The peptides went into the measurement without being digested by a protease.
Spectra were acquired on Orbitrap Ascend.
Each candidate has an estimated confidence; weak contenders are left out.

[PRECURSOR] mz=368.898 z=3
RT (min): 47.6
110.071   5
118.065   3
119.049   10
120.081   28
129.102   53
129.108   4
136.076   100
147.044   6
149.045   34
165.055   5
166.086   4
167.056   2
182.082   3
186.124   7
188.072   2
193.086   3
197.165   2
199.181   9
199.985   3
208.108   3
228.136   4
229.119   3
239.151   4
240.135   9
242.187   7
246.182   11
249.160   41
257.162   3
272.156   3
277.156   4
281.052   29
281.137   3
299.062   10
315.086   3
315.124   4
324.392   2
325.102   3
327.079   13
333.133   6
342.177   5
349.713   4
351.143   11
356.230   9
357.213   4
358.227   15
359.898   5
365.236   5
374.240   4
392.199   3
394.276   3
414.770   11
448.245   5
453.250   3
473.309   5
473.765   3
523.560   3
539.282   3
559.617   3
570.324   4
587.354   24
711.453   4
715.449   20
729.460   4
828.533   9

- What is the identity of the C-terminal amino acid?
  It is valine (V).

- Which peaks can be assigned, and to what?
  immonium Y (136.076) | a2+ (249.160) | y5+ (587.354) | y6+ (715.449) | y6++ (358.227) | y7++ (414.770) | y2+ (246.182) | y3-H2O+ (356.230) | y7+ (828.533) | int(LK) (242.187) | int(NVQ) (342.177) | y4+ (473.309) | y3-NH3+ (357.213) | y5-NH3+ (570.324) | y3+ (374.240) | b2+ (277.156) | int(VQ) (228.136) | y6-NH3++ (349.713) | int(QK) (257.162)

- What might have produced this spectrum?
  - YILKNVQKV (99%)

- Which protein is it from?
  Protein FAM83B (FAM83B, Q5T0W9), residues 63 to 71.

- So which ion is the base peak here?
  That's immonium Y at m/z 136.076, in other words the immonium ion of tyrosine.

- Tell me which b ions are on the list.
  b2.

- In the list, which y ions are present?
  y2, y3, y4, y5, y6 and y7.